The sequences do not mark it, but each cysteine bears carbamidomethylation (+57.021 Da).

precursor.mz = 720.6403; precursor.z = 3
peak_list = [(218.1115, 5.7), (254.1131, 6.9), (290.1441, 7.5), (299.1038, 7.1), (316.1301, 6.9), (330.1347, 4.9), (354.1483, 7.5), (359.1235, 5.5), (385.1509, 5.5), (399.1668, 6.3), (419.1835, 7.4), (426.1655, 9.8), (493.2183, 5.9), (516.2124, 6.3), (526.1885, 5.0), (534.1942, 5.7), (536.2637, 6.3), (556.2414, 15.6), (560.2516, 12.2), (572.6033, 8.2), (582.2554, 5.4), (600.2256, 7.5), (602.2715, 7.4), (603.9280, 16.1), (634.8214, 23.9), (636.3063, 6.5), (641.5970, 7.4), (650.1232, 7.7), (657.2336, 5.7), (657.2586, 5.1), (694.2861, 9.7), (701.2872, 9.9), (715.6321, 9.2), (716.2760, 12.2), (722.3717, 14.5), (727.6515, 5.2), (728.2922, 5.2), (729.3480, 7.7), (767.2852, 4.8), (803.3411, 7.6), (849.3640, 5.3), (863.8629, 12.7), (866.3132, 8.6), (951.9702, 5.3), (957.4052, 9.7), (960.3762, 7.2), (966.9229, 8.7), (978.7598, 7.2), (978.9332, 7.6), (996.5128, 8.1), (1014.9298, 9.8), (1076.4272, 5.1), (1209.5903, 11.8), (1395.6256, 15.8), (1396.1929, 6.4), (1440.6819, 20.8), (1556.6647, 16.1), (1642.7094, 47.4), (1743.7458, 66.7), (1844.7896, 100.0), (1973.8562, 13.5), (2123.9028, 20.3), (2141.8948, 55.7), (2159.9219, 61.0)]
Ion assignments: y(2)+ at 290.1441 | b(2)+ at 316.1301 | b(3)-H2O+ at 399.1668 | y(3)+ at 419.1835 | y(4)+ at 556.2414 | y(15)-NH3++ at 863.8629 | y(12)+ at 1395.6256 | y(14)+ at 1642.7094 | y(15)+ at 1743.7458 | y(16)+ at 1844.7896 | y(17)+ at 1973.8562 | parent+ at 2159.9219
Peptide call: WETTSCADTQSSHLHEDR
Probability correct: 90%
Elemental formula: C87H130N28O35S
Calculated monoisotopic mass: 2158.8974 Da
Matched intensity: 42%
Bonds covered: 8 of 17
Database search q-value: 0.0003
Protein match: Tapasin-related protein (TAPBPL, Q9BX59)
Residues: 443-460
Protein's organism: Homo sapiens
Precursor neutral mass: 2158.899 Da
Residues the ladder does not order: S5-C6, A7-L14, D17-R18

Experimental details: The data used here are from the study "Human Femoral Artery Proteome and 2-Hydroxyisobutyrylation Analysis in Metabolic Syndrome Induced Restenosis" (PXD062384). The sample originates from Homo sapiens. Proteins were cut into peptides with trypsin. The instrument was timsTOF Pro. Fragments with a clear isotope pattern were recalculated as singly charged ions.